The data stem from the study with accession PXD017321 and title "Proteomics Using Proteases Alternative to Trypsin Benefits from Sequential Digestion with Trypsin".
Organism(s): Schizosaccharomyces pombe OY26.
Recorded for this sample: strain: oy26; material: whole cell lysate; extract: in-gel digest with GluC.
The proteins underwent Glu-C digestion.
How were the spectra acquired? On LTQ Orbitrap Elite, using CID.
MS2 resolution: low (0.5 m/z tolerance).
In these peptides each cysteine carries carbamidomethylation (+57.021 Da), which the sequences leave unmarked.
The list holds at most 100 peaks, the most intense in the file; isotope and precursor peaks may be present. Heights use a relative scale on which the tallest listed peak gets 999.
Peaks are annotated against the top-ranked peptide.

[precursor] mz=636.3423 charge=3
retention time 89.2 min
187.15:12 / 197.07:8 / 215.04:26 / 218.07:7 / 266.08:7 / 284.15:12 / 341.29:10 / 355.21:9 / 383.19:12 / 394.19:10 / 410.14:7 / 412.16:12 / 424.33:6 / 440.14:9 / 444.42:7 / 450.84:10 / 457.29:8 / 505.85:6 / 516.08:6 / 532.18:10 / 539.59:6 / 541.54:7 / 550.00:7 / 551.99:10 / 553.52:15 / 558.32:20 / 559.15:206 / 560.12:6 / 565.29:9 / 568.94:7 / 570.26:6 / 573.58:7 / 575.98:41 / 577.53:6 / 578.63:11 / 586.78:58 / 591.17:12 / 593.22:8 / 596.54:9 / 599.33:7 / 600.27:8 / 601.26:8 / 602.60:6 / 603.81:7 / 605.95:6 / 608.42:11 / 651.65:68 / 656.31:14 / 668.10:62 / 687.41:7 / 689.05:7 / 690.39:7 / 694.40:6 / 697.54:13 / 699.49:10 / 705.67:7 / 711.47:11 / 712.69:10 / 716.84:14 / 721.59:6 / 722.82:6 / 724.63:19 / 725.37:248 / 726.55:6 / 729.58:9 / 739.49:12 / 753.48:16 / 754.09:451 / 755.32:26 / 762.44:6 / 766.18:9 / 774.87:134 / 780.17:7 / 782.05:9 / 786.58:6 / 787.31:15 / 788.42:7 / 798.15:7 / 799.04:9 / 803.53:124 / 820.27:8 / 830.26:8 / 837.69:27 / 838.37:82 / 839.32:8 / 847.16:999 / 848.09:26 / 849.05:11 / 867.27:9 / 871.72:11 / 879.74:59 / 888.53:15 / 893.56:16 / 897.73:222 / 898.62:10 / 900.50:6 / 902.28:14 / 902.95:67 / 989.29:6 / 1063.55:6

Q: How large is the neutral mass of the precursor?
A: 1906.005 Da, i.e. (m/z − 1.00728) × 3.

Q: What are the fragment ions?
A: y5 558.32; y10^2 575.98; y13^2 725.37; y14^2 754.09; y15^2 803.53; y16^2 847.16; y17^2 897.73; b2 215.04; y16-18^3 559.15; y16-17^2 or y16-18^2 838.37

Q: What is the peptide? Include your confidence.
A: ITSVGDAISYITKNPEAK
Estimated confidence: 0.99
Also possible: none in contention

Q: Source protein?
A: Putative acyl carrier protein, mitochondrial (SPAC4H3.09, Q10217), residues 95 to 112.

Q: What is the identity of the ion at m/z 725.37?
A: m/z 725.37 is assigned as y13^2, that is, the last 13 residues (DAISYITKNPEAK), charge 2+.

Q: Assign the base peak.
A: mz=847.16; ion=y16^2; description=the last 16 residues (SVGDAISYITKNPEAK), charge 2+

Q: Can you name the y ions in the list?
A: y5, y10, y13, y14, y15, y16 and y17.